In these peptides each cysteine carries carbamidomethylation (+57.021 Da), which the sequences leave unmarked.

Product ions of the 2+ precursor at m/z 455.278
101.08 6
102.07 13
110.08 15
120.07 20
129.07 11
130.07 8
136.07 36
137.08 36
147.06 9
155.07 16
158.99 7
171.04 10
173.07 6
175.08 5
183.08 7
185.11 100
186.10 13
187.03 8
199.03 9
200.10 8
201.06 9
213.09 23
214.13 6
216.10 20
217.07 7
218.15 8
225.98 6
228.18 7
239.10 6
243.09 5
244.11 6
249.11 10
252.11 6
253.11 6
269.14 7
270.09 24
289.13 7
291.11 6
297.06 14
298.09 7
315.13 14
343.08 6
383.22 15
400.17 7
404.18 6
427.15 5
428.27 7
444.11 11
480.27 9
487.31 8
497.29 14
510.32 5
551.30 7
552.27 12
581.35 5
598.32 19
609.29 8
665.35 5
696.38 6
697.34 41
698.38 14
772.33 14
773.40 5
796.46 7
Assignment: LVVTNLDK(+8)
ID confidence: very high
Modifications: a heavy SILAC label on K8
Formula: C34[13C]6H72N8[15N]2O13
Calculated monoisotopic mass: 908.5422 Da
Backbone bonds with an ion: 7 of 7
From protein: Nck-associated protein 1 (NCKAP1, Q9Y2A7)
Protein positions: 670-677
Residues whose order the peaks leave open: none
Peak labels: 185.11 [a2], 697.34 [y6], 137.08 [y1-18], 270.09 [y2], 213.09 [b2], 598.32 [y5], 155.07 [y1], 383.22 [y3], 497.29 [y4], 698.38 [y6 isotope], 249.11 [y4^2], 796.46 [y7], 252.11 [y2-18], 581.35 [y5-17], 510.32 [b5-17]

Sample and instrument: This one is from Homo sapiens. Source instrument: Orbitrap Fusion. MS2 resolution: low (0.5 m/z tolerance).